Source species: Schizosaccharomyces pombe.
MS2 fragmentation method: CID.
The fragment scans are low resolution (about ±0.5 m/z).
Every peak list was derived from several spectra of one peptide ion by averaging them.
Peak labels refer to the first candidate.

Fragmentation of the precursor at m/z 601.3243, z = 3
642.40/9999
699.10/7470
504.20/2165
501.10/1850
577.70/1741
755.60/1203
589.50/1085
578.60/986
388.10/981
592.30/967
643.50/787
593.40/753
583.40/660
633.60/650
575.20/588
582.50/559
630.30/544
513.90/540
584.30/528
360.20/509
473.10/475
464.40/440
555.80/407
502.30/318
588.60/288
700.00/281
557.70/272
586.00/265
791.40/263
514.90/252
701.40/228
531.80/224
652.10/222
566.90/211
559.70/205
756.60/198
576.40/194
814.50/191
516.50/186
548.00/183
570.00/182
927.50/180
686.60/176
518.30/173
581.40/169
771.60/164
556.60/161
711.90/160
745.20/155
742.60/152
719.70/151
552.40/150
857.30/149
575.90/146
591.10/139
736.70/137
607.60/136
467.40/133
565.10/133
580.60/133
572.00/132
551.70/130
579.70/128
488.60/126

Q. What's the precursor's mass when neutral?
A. First m/z − 1.00728, then × 3: 1800.951 Da.

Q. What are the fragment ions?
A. 701.40: y6; 464.40: y8 2+; 513.90: y9 2+; 577.70: y10 2+; 642.40: y11 2+; 699.10: y12 2+; 755.60: y13 2+; 504.20: y13 3+; 388.10: b3-H2O; 501.10: b4-H2O; 630.30: b5-H2O; 502.30: b4-H2O M+1

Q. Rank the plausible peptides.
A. EYIIEQVPEELSKPK
Estimated confidence: firm

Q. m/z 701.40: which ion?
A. m/z: 701.40 | Ion: y6 | Description: the last 6 residues (ELSKPK), charge 1+

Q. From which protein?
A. Putative purine nucleoside phosphorylase (SPAC1805.16c, Q9UTG1), residues 28 to 42.

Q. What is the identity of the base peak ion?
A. It is y11 2+ at m/z 642.40: the last 11 residues (EQVPEELSKPK), charge 2+.

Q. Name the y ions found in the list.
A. y6, y8, y9, y10, y11, y12 and y13.